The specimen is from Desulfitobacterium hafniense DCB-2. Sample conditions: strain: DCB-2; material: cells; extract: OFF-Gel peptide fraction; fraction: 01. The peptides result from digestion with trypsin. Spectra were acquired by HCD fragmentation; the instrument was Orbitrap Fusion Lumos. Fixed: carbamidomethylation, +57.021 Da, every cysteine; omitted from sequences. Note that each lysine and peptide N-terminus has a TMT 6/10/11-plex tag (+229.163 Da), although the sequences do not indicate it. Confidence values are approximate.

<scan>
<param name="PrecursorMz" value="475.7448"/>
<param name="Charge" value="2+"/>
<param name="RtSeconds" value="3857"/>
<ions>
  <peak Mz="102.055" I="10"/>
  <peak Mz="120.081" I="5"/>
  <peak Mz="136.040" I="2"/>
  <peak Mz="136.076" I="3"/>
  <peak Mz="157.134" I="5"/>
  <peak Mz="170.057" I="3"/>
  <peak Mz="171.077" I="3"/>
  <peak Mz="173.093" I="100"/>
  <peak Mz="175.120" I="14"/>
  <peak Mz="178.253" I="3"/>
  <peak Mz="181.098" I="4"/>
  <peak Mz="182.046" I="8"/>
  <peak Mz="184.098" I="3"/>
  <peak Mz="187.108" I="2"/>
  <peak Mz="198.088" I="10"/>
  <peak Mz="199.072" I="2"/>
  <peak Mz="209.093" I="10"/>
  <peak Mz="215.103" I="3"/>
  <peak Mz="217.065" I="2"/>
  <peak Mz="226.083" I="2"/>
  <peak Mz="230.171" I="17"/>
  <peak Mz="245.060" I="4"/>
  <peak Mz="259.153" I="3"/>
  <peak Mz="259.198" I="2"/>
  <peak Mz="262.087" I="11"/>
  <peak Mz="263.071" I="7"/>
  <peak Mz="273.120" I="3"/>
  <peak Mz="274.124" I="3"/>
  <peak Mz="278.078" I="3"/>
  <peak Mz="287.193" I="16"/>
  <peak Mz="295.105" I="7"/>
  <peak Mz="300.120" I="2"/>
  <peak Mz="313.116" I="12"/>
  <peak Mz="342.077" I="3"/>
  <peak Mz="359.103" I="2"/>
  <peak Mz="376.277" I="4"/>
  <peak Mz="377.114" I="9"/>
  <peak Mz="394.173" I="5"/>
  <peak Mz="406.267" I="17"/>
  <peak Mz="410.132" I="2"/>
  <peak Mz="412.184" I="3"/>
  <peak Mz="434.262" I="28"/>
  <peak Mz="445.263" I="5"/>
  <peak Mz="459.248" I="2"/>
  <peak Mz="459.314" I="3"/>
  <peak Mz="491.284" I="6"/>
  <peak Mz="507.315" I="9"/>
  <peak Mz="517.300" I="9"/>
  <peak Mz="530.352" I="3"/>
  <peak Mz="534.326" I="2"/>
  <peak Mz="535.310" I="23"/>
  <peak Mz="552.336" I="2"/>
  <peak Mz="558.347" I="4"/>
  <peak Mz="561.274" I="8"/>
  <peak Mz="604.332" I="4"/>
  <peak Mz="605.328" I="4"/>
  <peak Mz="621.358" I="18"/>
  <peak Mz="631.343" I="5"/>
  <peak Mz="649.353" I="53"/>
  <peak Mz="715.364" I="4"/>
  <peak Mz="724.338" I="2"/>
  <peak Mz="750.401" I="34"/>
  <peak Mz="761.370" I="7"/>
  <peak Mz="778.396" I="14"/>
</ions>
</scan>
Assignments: immonium E at 102.055, immonium F at 120.081, y2+ at 173.093, tag ion at 230.171, a1+ at 259.198, b1+ at 287.193, a2+ at 406.267, b2+ at 434.262, a3+ at 507.315, b3-H2O+ at 517.300, b3+ at 535.310, a4+ at 621.358, b4-H2O+ at 631.343, b4+ at 649.353, a5+ at 750.401, b5-NH3+ at 761.370, b5+ at 778.396
Top hit: GFTNEPG
Match probability: 0.90
Runners-up: none
Modified residues: only the fixed ones; Matched intensity: 63%; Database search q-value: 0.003; Observed mass: 949.475 Da; Cleavage: one end was not made by the enzyme; Order taken from the database: P6-G7